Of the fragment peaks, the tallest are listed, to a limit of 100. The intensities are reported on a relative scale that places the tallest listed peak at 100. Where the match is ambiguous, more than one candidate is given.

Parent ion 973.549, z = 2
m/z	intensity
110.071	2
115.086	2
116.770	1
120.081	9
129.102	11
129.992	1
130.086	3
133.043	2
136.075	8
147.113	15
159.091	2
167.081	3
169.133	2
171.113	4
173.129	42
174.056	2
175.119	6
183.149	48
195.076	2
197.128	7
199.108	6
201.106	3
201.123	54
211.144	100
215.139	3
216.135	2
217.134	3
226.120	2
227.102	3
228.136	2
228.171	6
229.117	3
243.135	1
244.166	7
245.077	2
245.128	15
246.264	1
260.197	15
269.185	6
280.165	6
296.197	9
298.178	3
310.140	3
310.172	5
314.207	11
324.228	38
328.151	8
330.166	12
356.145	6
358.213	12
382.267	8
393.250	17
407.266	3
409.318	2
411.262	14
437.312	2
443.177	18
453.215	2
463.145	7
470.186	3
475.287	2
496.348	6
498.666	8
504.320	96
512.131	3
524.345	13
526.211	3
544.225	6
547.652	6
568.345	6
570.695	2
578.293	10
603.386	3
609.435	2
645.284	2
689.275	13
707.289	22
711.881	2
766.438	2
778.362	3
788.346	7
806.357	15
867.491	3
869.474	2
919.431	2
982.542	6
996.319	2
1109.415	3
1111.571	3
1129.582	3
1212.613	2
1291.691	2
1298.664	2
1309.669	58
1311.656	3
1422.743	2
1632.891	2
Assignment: SLLPLLPTEDTYVPFIK
Reliability: very strong, 99%
Runners-up: -
Modifications: none | Molecular formula: C94H148N18O26 | Calculated mass: 1945.0812 Da | Bonds covered: 13 of 16 | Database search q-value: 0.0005 | Order taken from the database: S1-L2, E9-D10, T11-Y12
Fragment ions: int. LP 211.14, y_4 504.32, y_11 1309.67, b_2 201.12, int. LP-CO 183.15, a_2 173.13, int. LLP 324.23, int. PTEDTY 707.29, int. PTED 443.18, b_4-H2O 393.25, y_2 260.20, int. PF 245.13, y_1 147.11, b_4 411.26, b_5 524.35, int. PFI 358.21, b_3 314.21, y_1-H2O 129.10, immonium F 120.08, b_3-H2O 296.20, int. PTE 328.15, immonium Y 136.08, int. VP 197.13, a_5 496.35, int. PTEDT 544.23, int. PT 199.11, int. PT-CO 171.11, y_5 603.39, y_1-NH3 130.09, int. PF-CO 217.13, y_7 867.49, int. PTE-H2O 310.14, y_9 1111.57, y_3 407.27, int. LLPL 437.31, y_14 1632.89, y_12 1422.74, y_12^2+ 711.88, y_10 1212.61, int. VP-CO 169.13, int. ED 245.08

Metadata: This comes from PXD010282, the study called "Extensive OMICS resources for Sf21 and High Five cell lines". The study's record names Spodoptera frugiperda and Trichoplusia ni. Recorded for this sample: strain: Sf21; material: cells; extract: tryptic peptides, high pH reversed-phase prefractionated; method: MaxQuant Andromeda peak list, HCD FTMS. Proteins were digested with trypsin. Multiply charged fragments may be listed at their singly charged m/z, since the data were charge-deconvoluted.